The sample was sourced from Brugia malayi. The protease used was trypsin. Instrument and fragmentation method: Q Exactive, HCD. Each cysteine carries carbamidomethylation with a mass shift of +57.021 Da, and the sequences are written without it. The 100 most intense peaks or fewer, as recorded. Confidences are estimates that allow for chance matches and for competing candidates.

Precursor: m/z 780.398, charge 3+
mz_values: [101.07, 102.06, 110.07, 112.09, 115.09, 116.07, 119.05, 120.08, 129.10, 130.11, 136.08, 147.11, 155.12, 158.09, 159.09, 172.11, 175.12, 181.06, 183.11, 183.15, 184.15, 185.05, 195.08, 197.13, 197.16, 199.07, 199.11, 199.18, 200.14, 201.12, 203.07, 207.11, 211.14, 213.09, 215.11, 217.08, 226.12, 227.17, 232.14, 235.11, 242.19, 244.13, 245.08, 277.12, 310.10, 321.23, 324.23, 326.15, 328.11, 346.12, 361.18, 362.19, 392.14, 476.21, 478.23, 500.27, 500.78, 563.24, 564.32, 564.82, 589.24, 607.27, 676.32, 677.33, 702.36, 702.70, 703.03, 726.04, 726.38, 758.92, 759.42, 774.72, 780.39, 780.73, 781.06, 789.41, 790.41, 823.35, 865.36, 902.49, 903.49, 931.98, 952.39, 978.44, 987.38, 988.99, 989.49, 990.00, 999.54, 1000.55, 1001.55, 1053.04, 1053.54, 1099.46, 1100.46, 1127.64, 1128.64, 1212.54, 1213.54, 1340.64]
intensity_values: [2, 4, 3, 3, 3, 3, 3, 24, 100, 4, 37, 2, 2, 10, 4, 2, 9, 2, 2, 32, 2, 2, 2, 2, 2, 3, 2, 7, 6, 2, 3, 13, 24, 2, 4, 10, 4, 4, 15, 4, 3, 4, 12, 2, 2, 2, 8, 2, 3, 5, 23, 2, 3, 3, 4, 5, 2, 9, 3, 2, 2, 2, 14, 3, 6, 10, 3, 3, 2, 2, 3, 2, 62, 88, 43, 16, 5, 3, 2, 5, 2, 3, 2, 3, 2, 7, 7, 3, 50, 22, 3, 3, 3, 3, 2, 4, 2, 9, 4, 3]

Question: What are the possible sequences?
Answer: YAKDETDEFLKPIILSDEGR [very strong]

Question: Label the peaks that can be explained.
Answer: E immonium 102.06, R-NH3 immonium 112.09, F immonium 120.08, Y immonium 136.08, y1-NH3 158.09, y1 175.12, int. LS-H2O 183.11, int. PI-CO 183.15, int. PI-CO isotope 184.15, int. SD-H2O 185.05, int. TD-H2O 199.07, int. II-CO 199.18, int. AK 200.14, int. LS 201.12, int. SD 203.07, a2 207.11, int. PI 211.14, y2-NH3 215.11, int. TD 217.08, int. II 227.17, y2 232.14, b2 235.11, int. LK 242.19, int. KD 244.13, int. DE 245.08, int. EF 277.12, int. PII 324.23, int. DET-H2O 328.11, int. DET 346.12, y3 361.18, y3 isotope 362.19, int. DEF 392.14, y4 476.21, b4 478.23, y9^2+ 500.27, y9^2+ isotope 500.78, y5 563.24, y10^2+ 564.32, y10^2+ isotope 564.82, b5 607.27, y6 676.32, y6 isotope 677.33, y18^3+ 702.36, y18^3+ isotope 702.70, y18^3+ 2nd isotope 703.03, y19^3+ 726.04, y19^3+ isotope 726.38, y13^2+ 758.92, y13^2+ isotope 759.42, parent-NH3^3+ 774.72, parent^3+ 780.39, parent^3+ isotope 780.73, parent^3+ 2nd isotope 781.06, y7 789.41, y7 isotope 790.41, b7 823.35, y8 902.49, y8 isotope 903.49, b8 952.39, y17^2+ 988.99, y17^2+ isotope 989.49, y17^2+ 2nd isotope 990.00, y9 999.54, y9 isotope 1000.55, y9 2nd isotope 1001.55, y18^2+ 1053.04, y18^2+ isotope 1053.54, b9 1099.46, b9 isotope 1100.46, y10 1127.64, y10 isotope 1128.64, b10 1212.54, b10 isotope 1213.54, b11 1340.64